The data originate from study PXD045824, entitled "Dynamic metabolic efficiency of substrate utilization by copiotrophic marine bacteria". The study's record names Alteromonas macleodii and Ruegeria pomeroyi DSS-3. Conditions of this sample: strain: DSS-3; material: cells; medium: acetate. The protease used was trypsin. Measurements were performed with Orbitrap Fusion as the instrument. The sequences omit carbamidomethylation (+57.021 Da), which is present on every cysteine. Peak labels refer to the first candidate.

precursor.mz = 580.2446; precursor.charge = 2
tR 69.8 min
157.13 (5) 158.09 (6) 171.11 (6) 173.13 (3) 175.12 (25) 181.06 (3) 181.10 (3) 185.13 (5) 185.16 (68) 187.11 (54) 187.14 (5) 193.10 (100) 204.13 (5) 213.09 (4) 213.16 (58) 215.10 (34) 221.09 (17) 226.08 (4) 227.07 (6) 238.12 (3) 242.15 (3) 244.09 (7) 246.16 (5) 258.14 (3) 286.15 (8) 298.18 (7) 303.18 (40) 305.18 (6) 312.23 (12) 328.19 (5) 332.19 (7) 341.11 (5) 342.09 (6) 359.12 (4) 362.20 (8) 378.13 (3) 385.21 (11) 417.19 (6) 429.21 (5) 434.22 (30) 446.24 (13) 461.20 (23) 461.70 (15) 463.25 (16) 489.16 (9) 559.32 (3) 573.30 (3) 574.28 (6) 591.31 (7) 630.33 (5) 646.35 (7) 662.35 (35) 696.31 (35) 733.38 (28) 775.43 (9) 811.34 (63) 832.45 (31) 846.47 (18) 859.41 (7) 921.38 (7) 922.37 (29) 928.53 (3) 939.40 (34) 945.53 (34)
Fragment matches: y1+ +R = 175.12 | y2+ +A = 246.16 | y3+ +G = 303.18 | y4+ +M = 434.22 | y6+ +DF = 696.31 | y7+ +D = 811.34 | y8+ +Q = 939.40 | b2+ +GY = 221.09 | y1-NH3+ = 158.09 | y3-NH3+ = 286.15 | y4-NH3+ = 417.19 | y8-H2O+ = 921.38 | y8-NH3+ = 922.37 | a2+ = 193.10 | internal QD = 244.09 | internal QDD = 359.12 | internal DDF = 378.13
Top candidate: GYQDDFMGAR
Assignment confidence: confident
Calculated mass: 1158.4764 Da | Bonds covered: 7 of 9 | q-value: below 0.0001 | Protein match: Glycosyltransferase (SPO3512, Q5LMQ1) | Position in protein: 243-252 | Organism: Ruegeria pomeroyi | Observed mass: 1158.475 Da | Residues the ladder does not order: G1-Y2, D5-F6
Probably mixed in: DVLGIAQTGTGK/2 at m/z 580.32, with y2+ = 204.13 | b2+ = 215.10 | y3+ = 305.18 | b3+ = 328.19 | y4+ = 362.20 | b4+ = 385.21 | y5+ = 463.25 | y6+ = 591.31 | y7+ = 662.35 | y8+ = 775.43 | y9+ = 832.45 | y10+ = 945.53